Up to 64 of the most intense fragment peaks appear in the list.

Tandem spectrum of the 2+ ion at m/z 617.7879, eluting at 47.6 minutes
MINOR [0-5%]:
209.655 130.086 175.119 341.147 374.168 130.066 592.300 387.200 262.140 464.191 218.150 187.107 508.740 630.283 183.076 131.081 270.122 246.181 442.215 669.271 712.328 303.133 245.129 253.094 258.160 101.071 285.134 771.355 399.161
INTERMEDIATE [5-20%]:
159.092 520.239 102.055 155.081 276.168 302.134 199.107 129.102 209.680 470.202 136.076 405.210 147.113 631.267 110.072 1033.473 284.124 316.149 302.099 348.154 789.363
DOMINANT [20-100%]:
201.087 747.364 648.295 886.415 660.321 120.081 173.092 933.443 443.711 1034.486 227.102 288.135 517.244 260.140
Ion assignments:
| m/z | ion |
|---|---|
| 175.119 | y1 +R |
| 276.168 | y2 +T |
| 405.210 | y3 +E |
| 520.239 | y4 +D |
| 648.295 | y5 +Q |
| 747.364 | y6 +V |
| 933.443 | y7 +W |
| 1034.486 | y8 +T |
| 201.087 | b2 +AE |
| 302.134 | b3 +T |
| 387.200 | y3-H2O |
| 630.283 | y5-H2O |
| 631.267 | y5-NH3 |
| 508.740 | y8-H2O++ |
| 183.076 | b2-H2O |
| 284.124 | b3-H2O |
| 470.202 | b4-H2O |
| 173.092 | a2 |
| 260.140 | internal TW-CO |
| 270.122 | internal TW-H2O |
| 288.135 | internal TW |
| 101.071 | imm Q |
| 102.055 | imm E |
| 159.092 | imm W |
Leading candidate: AETWVQDETR, probability 99%
Chemical formula: C52H79N15O20
Calculated mass: 1233.5626 Da
Mass error: -1.1 ppm
Matched intensity: 55%
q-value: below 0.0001
Residues the ladder does not order: A1-E2
Probably mixed in: AEFPEPSEEAK, 2+, precursor 617.29. Ions: y1 147.113, y2 218.150, b3 348.154, y6 660.321, y7 789.363, y8 886.415

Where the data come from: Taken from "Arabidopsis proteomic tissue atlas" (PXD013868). The sample originates from Arabidopsis thaliana. Recorded for this sample: strain: Columbia-0; genotype: wild type. Proteins were cut into peptides with trypsin. Spectra were recorded on Q Exactive HF using HCD fragmentation.